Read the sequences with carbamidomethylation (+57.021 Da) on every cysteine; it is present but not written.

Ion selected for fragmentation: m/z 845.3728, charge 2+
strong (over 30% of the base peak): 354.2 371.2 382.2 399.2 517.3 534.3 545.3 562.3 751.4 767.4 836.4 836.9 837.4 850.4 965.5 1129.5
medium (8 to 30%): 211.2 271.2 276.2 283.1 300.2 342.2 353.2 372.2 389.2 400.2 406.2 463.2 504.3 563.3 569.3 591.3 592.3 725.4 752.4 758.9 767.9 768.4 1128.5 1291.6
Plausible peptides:
* GVNGAYYDVCSDIEK	99%
Modifications: only the fixed ones
Monoisotopic mass: 1688.7352 Da
Precursor error: -2.5 ppm
Intensity explained: 70%
Bond coverage: 11 of 14
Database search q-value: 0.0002
Protein: Hexokinase-2 (HXK2, P04807)
Residues: 235-249
Organism: Saccharomyces cerevisiae
Measured neutral mass: 1688.731 Da
Annotation: 276.2 y(2), 389.2 y(3), 504.3 y(4), 591.3 y(5), 751.4 y(6), 850.4 y(7), 965.5 y(8), 1128.5 y(9), 1291.6 y(10), 767.4 y(13)++, 271.2 b(3), 399.2 b(5), 562.3 b(6), 725.4 b(7), 382.2 b(5)-NH3, 545.3 b(6)-NH3, 300.2 a(4), 534.3 a(6), 371.2 a(5) or y(3)-H2O, 836.4 precursor-H2O++, 400.2 b(5) iso1, 563.3 b(6) iso1, 752.4 y(6) iso1

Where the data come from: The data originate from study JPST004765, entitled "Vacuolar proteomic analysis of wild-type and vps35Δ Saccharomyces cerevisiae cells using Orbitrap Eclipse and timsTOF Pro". Sample source (organism): Saccharomyces cerevisiae. Proteins were subjected to digestion with trypsin. Expect fragment mass errors of up to 0.5 m/z.